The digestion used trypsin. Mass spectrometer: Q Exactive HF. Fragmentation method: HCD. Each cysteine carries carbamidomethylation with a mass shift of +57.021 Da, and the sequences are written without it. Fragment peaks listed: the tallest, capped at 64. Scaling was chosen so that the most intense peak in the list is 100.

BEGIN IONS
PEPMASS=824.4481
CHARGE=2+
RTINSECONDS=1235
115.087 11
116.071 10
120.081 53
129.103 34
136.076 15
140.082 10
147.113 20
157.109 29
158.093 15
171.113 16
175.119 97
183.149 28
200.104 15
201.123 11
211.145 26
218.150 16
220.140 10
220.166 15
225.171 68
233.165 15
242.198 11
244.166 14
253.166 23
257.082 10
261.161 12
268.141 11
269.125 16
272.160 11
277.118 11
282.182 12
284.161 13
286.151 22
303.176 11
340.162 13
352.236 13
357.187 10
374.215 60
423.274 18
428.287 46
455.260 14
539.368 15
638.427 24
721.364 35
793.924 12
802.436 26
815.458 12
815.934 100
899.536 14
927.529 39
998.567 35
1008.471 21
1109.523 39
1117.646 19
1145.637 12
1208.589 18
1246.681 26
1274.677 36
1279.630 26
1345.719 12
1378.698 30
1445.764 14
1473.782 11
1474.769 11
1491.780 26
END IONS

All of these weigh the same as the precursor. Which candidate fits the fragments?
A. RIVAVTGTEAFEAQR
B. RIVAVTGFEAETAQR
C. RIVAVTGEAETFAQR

Pick A, RIVAVTGTEAFEAQR.

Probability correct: 99%
Assignments: 175.119 = y1, 303.176 = y2, 374.215 = y3, 721.364 = y6, 1008.471 = y9, 1109.523 = y10, 1208.589 = y11, 1279.630 = y12, 1378.698 = y13, 1491.780 = y14, 539.368 = b5, 927.529 = b9, 998.567 = b10, 1145.637 = b11, 1274.677 = b12, 1345.719 = b13, 1473.782 = b14, 157.109 = y1-H2O, 158.093 = y1-NH3, 286.151 = y2-NH3, 357.187 = y3-NH3, 1474.769 = y14-NH3, 253.166 = b2-NH3, 352.236 = b3-NH3, 423.274 = b4-NH3, 455.260 = b9-H2O²⁺, 242.198 = a2, 899.536 = a9, 1117.646 = a11, 1246.681 = a12, 815.934 = precursor-NH3²⁺, 171.113 = internal VA, 200.104 = internal AQ, 201.123 = internal VT, 272.160 = internal AVT, 277.118 = internal FE, 120.081 = imm F